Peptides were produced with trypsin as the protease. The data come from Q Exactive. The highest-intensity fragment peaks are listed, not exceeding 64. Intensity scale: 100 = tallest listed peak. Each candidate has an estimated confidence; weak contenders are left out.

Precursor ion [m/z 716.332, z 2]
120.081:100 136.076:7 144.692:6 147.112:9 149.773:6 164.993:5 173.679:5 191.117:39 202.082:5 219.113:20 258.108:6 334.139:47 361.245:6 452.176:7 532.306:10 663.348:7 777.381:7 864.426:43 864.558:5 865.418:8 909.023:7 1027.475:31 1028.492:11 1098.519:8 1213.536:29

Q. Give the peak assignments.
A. 147.112 y1 +K; 361.245 y3 +TL; 532.306 y5 +GN; 663.348 y6 +M; 777.381 y7 +N; 864.426 y8 +S; 1027.475 y9 +Y; 1098.519 y10 +A; 1213.536 y11 +D; 219.113 b2 +FA; 334.139 b3 +D; 191.117 a2; 202.082 int(SN); 258.108 int(ADA); 120.081 imm(F); 136.076 imm(Y)

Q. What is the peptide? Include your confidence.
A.
1) FADAYSNMGNTLK, probability 99%

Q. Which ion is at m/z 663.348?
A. The peak at m/z 663.348 is assigned to y6, which represents the last 6 residues (MGNTLK), charge 1+.

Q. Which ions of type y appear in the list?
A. y1, y3, y5, y6, y7, y8, y9, y10 and y11.

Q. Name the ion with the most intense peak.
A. The peak at m/z 120.081 belongs to imm(F), i.e. the immonium ion of phenylalanine.